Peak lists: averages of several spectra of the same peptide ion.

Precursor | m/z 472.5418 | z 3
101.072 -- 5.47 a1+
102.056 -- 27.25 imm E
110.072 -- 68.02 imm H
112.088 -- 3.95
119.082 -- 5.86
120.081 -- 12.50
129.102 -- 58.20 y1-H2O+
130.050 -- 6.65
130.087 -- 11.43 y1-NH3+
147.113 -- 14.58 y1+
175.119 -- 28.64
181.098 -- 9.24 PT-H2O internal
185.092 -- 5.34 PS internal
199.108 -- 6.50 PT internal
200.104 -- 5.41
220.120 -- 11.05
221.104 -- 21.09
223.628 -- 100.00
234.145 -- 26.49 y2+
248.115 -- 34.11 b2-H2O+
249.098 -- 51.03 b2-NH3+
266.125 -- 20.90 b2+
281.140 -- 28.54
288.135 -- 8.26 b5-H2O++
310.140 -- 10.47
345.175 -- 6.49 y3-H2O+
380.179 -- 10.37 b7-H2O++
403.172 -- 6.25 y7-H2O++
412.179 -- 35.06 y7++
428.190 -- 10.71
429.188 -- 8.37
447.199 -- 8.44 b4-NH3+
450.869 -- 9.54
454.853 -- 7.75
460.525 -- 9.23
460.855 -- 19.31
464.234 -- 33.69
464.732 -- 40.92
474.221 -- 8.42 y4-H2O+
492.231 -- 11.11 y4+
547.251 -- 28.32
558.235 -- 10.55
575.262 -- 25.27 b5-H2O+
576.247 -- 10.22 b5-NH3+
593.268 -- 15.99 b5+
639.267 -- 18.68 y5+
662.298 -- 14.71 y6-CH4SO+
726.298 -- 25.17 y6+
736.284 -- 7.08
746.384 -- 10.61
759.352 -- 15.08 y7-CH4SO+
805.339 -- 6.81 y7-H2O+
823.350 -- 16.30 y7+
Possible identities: {"QHPTEPSM(ox)EESK": "very strong"}
Modified residues: oxidation on M8; Elemental formula: C57H90N16O24S; Monoisotopic mass: 1414.6035 Da; Intensity explained: 57%; Bonds covered: 7 of 11; Residues the ladder does not order: Q1-H2, P3-E5

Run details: Species sampled: Escherichia coli. Fragmentation: HCD.